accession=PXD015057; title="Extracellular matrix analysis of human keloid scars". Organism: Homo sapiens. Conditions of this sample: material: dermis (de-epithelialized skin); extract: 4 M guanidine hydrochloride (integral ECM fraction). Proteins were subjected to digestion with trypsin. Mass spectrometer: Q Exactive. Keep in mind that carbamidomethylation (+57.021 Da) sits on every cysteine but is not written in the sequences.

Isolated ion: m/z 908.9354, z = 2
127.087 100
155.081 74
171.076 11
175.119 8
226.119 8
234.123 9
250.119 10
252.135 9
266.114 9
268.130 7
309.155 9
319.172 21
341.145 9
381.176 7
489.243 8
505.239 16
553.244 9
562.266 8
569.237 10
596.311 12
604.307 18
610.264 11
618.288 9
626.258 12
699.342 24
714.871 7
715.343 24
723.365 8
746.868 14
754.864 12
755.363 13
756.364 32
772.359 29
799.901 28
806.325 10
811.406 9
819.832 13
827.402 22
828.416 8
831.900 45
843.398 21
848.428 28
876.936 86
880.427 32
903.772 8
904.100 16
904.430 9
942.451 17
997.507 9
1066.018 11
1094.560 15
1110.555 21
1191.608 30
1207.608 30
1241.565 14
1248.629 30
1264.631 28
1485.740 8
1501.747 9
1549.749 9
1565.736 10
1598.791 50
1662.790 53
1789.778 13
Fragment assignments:
y1 +R 175.119
y3 +SG 319.172
y5 +GE 505.239
y7 +PP 699.342
y8 +G 756.364
y9 +A 827.402
y11 +GL 997.507
y12 +P[Oxidation] 1110.555
y13 +P 1207.608
y13(2+) 604.307
y14 +G 1264.631
y16(2+) +PM[Oxidation] 754.864
y17 +G 1565.736
y18 +P 1662.790
y18(2+) 831.900
y19(2+) +P 880.427
b2 +GP 155.081
b3 +P 252.135
b4 +G 309.155
b6 +PM[Oxidation] 553.244
b7 +G 610.264
y17-64 1501.747
y18-64 1598.791
y18-64(2+) 799.901
y19-64(2+) 848.428
b3-18 234.123
b6-64 489.243
a2 127.087
p-64(2+) 876.936
int(P[Oxidation]G) 171.076
int(AGP) 226.119
int(GPP[Oxidation]) 268.130
int(PPGE) 381.176
int(PM[Oxidation]GPP[Oxidation]G) 569.237
y16(2+)+i 755.363
Interpretation: GPPGPM[Oxidation]GPP[Oxidation]GLAGPPGESGR [30%]; GPPGP[Oxidation]MGPP[Oxidation]GLAGPPGESGR [15%]; GPP[Oxidation]GPMGPP[Oxidation]GLAGPPGESGR [15%]
Measured neutral mass: 1815.856 Da